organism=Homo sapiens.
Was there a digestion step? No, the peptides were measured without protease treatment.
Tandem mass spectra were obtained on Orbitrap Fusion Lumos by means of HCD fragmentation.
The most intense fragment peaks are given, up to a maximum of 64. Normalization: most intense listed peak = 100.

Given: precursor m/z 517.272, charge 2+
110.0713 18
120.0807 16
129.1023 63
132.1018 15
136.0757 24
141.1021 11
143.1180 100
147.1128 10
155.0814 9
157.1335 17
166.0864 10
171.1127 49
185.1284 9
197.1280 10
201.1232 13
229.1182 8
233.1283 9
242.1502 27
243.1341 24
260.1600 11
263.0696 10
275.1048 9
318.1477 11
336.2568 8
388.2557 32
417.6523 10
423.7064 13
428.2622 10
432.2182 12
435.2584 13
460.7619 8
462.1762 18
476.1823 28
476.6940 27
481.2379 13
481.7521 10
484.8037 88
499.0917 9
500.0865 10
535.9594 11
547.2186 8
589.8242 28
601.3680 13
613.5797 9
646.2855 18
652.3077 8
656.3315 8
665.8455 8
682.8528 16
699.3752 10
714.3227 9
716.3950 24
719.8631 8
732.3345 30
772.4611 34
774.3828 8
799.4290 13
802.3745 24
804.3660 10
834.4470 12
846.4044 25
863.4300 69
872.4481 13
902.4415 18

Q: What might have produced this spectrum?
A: AVM[Oxidation]DNVKQI [high]

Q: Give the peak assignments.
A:
y1+ 132.1018
y2+ 260.1600
y3+ 388.2557
y5+ 601.3680
y6+ 716.3950
y7+ 863.4300
y7++ 432.2182
y8++ 481.7521
b2+ 171.1127
b3+ 318.1477
b5+ 547.2186
b6+ 646.2855
b7+ 774.3828
b8+ 902.4415
y2-H2O+ 242.1502
y2-NH3+ 243.1341
y7-CH4SO+ 799.4290
y7-NH3+ 846.4044
y7-NH3++ 423.7064
a2+ 143.1180
internal-VM[Oxidation]DN 476.1823

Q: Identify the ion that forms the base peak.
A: The signal at m/z 143.1180 is annotated a2+: the first 2 residues (AV), charge 1+, minus CO.